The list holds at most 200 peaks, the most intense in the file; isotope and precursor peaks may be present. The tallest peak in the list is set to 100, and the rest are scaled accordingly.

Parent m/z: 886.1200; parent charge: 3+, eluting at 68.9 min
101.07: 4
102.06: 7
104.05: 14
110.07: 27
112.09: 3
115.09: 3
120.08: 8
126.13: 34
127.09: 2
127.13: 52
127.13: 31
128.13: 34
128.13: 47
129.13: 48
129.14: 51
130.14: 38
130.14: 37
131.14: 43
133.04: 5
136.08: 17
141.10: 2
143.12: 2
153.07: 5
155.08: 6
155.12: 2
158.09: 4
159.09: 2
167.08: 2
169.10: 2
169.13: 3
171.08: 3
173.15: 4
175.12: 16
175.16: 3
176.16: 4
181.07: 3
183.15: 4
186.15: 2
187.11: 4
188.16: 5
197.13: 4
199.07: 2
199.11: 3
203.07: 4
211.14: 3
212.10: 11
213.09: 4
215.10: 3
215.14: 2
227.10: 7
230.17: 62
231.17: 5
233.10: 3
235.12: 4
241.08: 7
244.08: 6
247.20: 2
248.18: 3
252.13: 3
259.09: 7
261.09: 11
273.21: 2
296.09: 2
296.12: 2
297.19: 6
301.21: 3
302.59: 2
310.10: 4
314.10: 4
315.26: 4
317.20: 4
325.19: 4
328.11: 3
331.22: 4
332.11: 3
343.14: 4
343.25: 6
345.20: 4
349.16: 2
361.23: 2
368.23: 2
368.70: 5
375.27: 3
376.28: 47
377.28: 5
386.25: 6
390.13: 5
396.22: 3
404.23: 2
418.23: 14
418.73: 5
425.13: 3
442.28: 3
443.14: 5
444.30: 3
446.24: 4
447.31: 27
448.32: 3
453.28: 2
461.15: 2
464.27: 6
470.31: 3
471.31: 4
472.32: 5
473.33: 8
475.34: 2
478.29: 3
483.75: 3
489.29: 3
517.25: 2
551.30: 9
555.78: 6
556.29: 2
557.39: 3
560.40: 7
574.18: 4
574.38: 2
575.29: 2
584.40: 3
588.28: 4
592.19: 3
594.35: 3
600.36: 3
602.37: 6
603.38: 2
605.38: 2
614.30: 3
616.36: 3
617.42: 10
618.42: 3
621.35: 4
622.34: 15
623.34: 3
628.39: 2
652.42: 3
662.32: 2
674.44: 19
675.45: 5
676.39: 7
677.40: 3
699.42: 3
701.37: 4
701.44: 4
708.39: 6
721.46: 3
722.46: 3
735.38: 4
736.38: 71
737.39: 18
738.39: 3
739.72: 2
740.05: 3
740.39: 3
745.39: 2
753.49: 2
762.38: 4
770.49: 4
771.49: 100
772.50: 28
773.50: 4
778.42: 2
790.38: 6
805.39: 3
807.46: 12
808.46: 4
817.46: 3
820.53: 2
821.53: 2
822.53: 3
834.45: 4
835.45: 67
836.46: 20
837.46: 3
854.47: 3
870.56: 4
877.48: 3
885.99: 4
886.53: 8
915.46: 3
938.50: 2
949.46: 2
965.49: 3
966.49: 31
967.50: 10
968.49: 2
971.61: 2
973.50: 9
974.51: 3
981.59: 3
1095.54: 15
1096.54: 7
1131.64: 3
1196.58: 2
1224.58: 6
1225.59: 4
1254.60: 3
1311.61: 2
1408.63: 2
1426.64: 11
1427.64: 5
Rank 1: (+229.16)-SFSANVMEESDVC(+57.02)TVPGGLAK(+229.16) (0.99)
Mods: a TMT 6/10/11-plex tag on the N-terminus, carbamidomethylation on C13 and a TMT 6/10/11-plex tag on K21
Molecular formula: C108[13C]8H188N26[15N]2O38S2
Calculated monoisotopic mass: 2655.3290 Da
Intensity explained: 72%
Cleavages seen: 20 of 20
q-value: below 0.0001
Protein match: Xin actin-binding repeat-containing protein 2 (Xirp2, Q4U4S6)
Protein positions: 15-35
Organism: Mus musculus
Measured neutral mass: 2655.338 Da
Ions assigned:
immonium E: 102.06
immonium M: 104.05
immonium F: 120.08
reporter ion: 126.13
int(PG-CO): 127.09
reporter ion: 127.13
reporter ion: 127.13
reporter ion: 128.13
reporter ion: 128.13
reporter ion: 129.13
reporter ion: 129.14
reporter ion: 130.14
reporter ion: 130.14
reporter ion: 131.14
immonium C(cam): 133.04
int(PG): 155.08
int(VP-CO): 169.13
int(DV-CO): 187.11
int(VP): 197.13
int(SD): 203.07
int(PGG): 212.10
int(DV): 215.10
intact tag: 230.17
intact tag 13C: 231.17
int(ME-CO): 233.10
int(EE-H2O): 241.08
int(EE): 259.09
int(ME): 261.09
int(ESD-H2O): 314.10
b1: 317.20
int(PGGL): 325.19
int(ESD): 332.11
y1: 376.28
y1 13C: 377.28
y6^2: 386.25
int(MEE): 390.13
int(PGGLA): 396.22
y2: 447.31
y2 13C: 448.32
int(EESD): 461.15
b2: 464.27
b3: 551.30
y3: 560.40
a4: 594.35
y4: 617.42
y4 13C: 618.42
b4: 622.34
b4 13C: 623.34
y5: 674.44
y5 13C: 675.45
a5: 708.39
b5: 736.38
b5 13C: 737.39
b5 13C2: 738.39
y6: 771.49
y6 13C: 772.50
y6 13C2: 773.50
a6: 807.46
a6 13C: 808.46
b6: 835.45
b6 13C: 836.46
b6 13C2: 837.46
y7: 870.56
a7: 938.50
b7-NH3: 949.46
b7: 966.49
b7 13C: 967.50
b7 13C2: 968.49
y8: 971.61
b8: 1095.54
b8 13C: 1096.54
y9: 1131.64
a9: 1196.58
b9: 1224.58
b9 13C: 1225.59
b10: 1311.61
b11-H2O: 1408.63
b11: 1426.64
b11 13C: 1427.64

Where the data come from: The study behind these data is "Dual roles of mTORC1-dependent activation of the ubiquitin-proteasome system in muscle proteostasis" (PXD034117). In terms of species, the sample is from Mus musculus. The sample: material: skeletal muscle. Digestion: trypsin. For these measurements the instrument was Q Exactive HF.